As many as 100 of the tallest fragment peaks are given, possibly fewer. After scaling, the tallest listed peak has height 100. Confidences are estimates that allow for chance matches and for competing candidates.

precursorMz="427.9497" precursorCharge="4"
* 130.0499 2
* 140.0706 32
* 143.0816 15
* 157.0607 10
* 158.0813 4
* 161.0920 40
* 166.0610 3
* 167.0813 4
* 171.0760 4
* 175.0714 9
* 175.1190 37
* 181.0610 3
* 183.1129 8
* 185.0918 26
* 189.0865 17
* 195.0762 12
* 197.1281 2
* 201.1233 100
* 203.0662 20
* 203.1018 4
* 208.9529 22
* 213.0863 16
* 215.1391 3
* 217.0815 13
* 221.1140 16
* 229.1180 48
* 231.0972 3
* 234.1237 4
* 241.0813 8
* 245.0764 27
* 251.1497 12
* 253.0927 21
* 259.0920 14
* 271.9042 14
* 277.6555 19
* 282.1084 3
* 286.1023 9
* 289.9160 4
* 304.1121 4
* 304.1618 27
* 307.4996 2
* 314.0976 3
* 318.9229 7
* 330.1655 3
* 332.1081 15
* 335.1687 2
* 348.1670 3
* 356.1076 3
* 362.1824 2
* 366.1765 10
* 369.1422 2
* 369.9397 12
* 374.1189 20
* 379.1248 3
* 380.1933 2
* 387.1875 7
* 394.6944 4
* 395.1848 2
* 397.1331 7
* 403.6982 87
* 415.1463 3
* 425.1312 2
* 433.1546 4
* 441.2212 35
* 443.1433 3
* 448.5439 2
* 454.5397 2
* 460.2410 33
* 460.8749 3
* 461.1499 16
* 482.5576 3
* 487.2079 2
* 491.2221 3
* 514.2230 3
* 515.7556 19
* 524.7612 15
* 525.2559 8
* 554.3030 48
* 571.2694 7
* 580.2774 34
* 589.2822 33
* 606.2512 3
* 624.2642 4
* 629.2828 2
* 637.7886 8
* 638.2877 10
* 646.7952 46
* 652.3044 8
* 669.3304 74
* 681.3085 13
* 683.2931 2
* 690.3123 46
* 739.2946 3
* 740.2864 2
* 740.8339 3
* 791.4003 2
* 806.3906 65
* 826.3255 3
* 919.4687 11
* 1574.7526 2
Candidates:
#1 VETSDEEIHDLHQ(+0.98)R - 99%
Modifications: deamidation on Q13; Explained intensity: 80%; Source protein: Epoxide hydrolase 1 (EPHX1, P07099); Residues: 53-66; Species: Homo sapiens
Peak identities:
175.1190	y_1
304.1618	y_2
441.2212	y_3
221.1140	y_3²⁺
554.3030	y_4
277.6555	y_4²⁺
669.3304	y_5
335.1687	y_5²⁺
806.3906	y_6
403.6982	y_6²⁺
919.4687	y_7
460.2410	y_7²⁺
524.7612	y_8²⁺
589.2822	y_9²⁺
646.7952	y_10²⁺
690.3123	y_11²⁺
740.8339	y_12²⁺
229.1180	b_2
330.1655	b_3
652.3044	y_5-NH3
394.6944	y_6-H2O²⁺
395.1848	y_6-NH3²⁺
515.7556	y_8-H2O²⁺
580.2774	y_9-H2O²⁺
637.7886	y_10-H2O²⁺
638.2877	y_10-NH3²⁺
681.3085	y_11-H2O²⁺
201.1233	a_2
161.0920	TS-CO internal
171.0760	TS-H2O internal
175.0714	SD-CO internal
189.0865	TS internal
203.0662	SD internal
203.1018	ET-CO internal
213.0863	ET-H2O internal
217.0815	DE-CO internal
231.0972	ET internal
241.0813	EE-H2O internal
245.0764	DE internal
251.1497	IH internal
253.0927	HD internal
259.0920	EE internal
286.1023	TSD-H2O internal
304.1121	TSD internal
314.0976	SDE-H2O internal
332.1081	SDE internal
356.1076	DEE-H2O internal
362.1824	EIH-H2O internal
366.1765	IHD internal
374.1189	DEE internal
380.1933	EIH internal
433.1546	ETSD internal
461.1499	SDEE internal

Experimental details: The study's record names Homo sapiens and Mus musculus. Recorded for this sample: material: cerebrospinal fluid extracellular vesicles; extract: phosphatidylserine affinity capture (MagCapture), in-gel digestion. Peptides were produced with trypsin as the protease. Acquired on Q Exactive HF with HCD.